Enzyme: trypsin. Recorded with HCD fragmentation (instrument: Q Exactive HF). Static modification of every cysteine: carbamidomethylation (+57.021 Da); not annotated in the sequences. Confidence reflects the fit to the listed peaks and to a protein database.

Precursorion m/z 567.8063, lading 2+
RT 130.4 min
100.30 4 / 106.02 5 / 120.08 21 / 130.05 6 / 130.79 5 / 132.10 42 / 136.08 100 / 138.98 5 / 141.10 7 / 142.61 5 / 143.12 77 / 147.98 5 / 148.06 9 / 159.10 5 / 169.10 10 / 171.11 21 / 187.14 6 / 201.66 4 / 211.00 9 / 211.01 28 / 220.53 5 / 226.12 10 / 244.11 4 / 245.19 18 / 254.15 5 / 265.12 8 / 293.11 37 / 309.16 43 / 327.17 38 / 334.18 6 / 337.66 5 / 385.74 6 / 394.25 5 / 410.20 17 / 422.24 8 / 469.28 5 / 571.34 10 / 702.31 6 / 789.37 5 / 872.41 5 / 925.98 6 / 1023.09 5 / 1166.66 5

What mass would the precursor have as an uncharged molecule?
1133.598 Da. Working: subtract the proton mass 1.00728 from the m/z, then multiply by 2.

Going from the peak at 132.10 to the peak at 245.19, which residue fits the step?
Peak-to-peak difference 113.09; matches leucine or isoleucine (L/I), residue mass 113.08.

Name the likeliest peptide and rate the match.
- GIYETPAGTIL, 99%

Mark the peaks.
136.08 immonium Y, 143.12 a2, 132.10 y1, 327.17 int(TPAG), 293.11 int(YE), 171.11 b2, 245.19 y2, 169.10 int(PA), 571.34 y6, 226.12 int(PAG), 265.12 int(YE-CO), 141.10 int(PA-CO), 334.18 b3, 872.41 b9-H2O, 789.37 b8

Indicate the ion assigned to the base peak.
Peak at m/z 136.08, assigned immonium Y: the immonium ion of tyrosine.

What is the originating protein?
Argininosuccinate synthase (ASS1, P00966), residues 280 to 290.

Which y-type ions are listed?
y1, y2 and y6.

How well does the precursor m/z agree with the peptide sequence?
Theory gives m/z 567.8057; the error is then +1.1 ppm.